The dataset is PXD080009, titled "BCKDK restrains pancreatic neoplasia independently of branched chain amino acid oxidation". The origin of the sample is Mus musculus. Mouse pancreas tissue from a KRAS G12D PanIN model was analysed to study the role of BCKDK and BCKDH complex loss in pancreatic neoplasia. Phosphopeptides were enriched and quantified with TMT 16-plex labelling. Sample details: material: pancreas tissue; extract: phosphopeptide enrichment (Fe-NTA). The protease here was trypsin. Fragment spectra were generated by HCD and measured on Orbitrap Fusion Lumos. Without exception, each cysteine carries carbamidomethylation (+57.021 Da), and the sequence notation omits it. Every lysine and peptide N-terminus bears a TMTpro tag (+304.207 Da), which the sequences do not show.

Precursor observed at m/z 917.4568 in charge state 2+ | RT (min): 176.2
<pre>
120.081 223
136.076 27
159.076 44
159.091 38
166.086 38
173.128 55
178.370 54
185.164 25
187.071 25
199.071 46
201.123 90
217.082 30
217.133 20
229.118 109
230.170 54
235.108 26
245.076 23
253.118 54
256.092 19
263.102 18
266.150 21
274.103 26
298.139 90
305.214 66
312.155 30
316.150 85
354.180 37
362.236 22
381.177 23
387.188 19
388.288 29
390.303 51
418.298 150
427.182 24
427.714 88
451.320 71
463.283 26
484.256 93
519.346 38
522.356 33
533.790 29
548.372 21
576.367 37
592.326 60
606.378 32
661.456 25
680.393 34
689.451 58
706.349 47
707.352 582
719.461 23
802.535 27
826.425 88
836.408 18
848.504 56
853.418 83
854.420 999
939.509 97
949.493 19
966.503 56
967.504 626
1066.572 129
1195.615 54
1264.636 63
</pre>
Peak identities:
- y1, 166.086
- y2, 253.118
- b1, 362.236
- b2, 463.283
- b3, 592.326
- b4, 707.352
- b5, 854.420
- b6, 967.504
- b7, 1066.572
- b8, 1195.615
- y2-H2O, 235.108
- b5-H2O, 836.408
- b6-H2O, 949.493
- b9-H2O, 1264.636
- a5, 826.425
- a6, 939.509
- int AS, 159.076
- int SL-CO, 173.128
- int DA, 187.071
- int ES-H2O, 199.071
- int SL, 201.123
- int ES, 217.082
- int VE, 229.118
- int ED, 245.076
- int DAS-H2O, 256.092
- int DF, 263.102
- int DAS, 274.103
- int VES-H2O, 298.139
- int VES, 316.150
- int SLDA, 387.188
- F immonium, 120.081
- whole tag, 305.214
Candidates:
  GTEDFIVESLDASF	99%
Modified residues: only the fixed ones
Molecular formula: C76[13C]7H125N15[15N]2O29
Precursor mass error: -0.8 ppm
Bond coverage: 10 of 13
From protein: Translocon-associated protein subunit alpha (Ssr1, Q9CY50)
Protein positions: 111-124
Precursor neutral mass: 1832.899 Da
Peptide ends: one end was not made by the enzyme
Stretches of unproven order: S9-A12